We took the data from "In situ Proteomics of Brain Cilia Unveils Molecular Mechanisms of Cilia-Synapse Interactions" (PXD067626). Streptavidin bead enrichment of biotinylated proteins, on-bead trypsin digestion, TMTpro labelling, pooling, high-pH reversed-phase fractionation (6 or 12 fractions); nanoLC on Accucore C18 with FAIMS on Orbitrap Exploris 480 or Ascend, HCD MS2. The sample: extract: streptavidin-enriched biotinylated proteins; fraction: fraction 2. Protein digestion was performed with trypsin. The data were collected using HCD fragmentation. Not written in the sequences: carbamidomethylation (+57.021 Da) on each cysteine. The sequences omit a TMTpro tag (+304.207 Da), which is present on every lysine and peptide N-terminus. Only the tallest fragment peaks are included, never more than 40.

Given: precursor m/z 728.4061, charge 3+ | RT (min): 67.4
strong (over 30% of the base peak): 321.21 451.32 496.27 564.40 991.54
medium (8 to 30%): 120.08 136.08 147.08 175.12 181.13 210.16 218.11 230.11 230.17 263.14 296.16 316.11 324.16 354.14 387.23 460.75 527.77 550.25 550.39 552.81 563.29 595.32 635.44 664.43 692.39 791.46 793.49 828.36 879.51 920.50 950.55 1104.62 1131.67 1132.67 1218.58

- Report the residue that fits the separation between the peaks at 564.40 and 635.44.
  The distance between the peaks is 71.04, which fits the residue mass of alanine (A), 71.04.

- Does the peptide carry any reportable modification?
  No, there is none to report.

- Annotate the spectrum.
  {"y1": 451.32, "y2": 564.40, "y3": 635.44, "y5": 879.51, "y6": 950.55, "b4": 692.39, "b5": 791.46, "b6": 920.50, "b7": 991.54, "b8": 1104.62, "internal-EAD": 316.11}

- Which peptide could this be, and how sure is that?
    QSATVEAIEADEAIK (99%)

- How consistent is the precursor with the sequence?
  The calculated m/z comes out at 728.4066, for an error of -0.6 ppm.